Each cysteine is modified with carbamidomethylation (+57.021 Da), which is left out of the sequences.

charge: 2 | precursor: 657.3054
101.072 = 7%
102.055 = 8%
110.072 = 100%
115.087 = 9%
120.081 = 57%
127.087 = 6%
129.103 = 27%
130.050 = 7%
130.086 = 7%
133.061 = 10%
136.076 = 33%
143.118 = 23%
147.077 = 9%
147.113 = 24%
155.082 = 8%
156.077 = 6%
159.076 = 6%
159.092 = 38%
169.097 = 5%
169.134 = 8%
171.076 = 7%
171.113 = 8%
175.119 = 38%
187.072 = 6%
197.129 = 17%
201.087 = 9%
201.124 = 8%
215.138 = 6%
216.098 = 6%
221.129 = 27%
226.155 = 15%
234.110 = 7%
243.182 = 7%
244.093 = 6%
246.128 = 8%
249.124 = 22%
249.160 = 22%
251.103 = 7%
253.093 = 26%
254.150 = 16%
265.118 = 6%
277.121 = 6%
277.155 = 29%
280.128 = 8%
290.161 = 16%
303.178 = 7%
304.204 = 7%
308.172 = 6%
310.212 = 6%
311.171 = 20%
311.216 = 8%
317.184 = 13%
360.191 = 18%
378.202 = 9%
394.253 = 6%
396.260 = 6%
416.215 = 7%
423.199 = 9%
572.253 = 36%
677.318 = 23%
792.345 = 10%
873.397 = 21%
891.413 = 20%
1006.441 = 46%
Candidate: GLHDVDQGWMR
Posterior probability: 99%
Mods: none; Elemental formula: C56H84N18O17S; Theoretical neutral mass: 1312.5983 Da; Mass error: -1.5 ppm; Explained intensity: 40%; Cleavages seen: 6 of 10; Protein: Chitinase domain-containing protein 1 (CHID1, Q9BWS9); Residues: 125-135; Species: Homo sapiens; Measured neutral mass: 1312.596 Da
Fragment assignments:
101.072 = 7% immonium Q
102.055 = 8% ?
110.072 = 100% immonium H
115.087 = 9% ?
120.081 = 57% ?
127.087 = 6% ?
129.103 = 27% ?
130.050 = 7% ?
130.086 = 7% ?
133.061 = 10% ?
136.076 = 33% ?
143.118 = 23% a(2)
147.077 = 9% ?
147.113 = 24% ?
155.082 = 8% ?
156.077 = 6% ?
159.076 = 6% ?
159.092 = 38% immonium W
169.097 = 5% ?
169.134 = 8% ?
171.076 = 7% ?
171.113 = 8% b(2)
175.119 = 38% y(1)
187.072 = 6% ?
197.129 = 17% ?
201.087 = 9% ?
201.124 = 8% ?
215.138 = 6% ?
216.098 = 6% ?
221.129 = 27% ?
226.155 = 15% ?
234.110 = 7% ?
243.182 = 7% ?
244.093 = 6% ?
246.128 = 8% ?
249.124 = 22% ?
249.160 = 22% ?
251.103 = 7% ?
253.093 = 26% ?
254.150 = 16% ?
265.118 = 6% ?
277.121 = 6% ?
277.155 = 29% ?
280.128 = 8% ?
290.161 = 16% b(3)-H2O
303.178 = 7% ?
304.204 = 7% ?
308.172 = 6% b(3)
310.212 = 6% ?
311.171 = 20% ?
311.216 = 8% ?
317.184 = 13% ?
360.191 = 18% ?
378.202 = 9% ?
394.253 = 6% ?
396.260 = 6% ?
416.215 = 7% ?
423.199 = 9% b(4)
572.253 = 36% y(9) 2+
677.318 = 23% y(5)
792.345 = 10% y(6)
873.397 = 21% y(7)-H2O
891.413 = 20% y(7)
1006.441 = 46% y(8)

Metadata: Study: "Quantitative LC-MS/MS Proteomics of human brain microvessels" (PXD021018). Sample: Homo sapiens. Experimental condition: material: brain microvessels; extract: tryptic peptides (FASP). Digestion enzyme: trypsin. The measurements used Q Exactive HF as the mass spectrometer and HCD for fragmentation.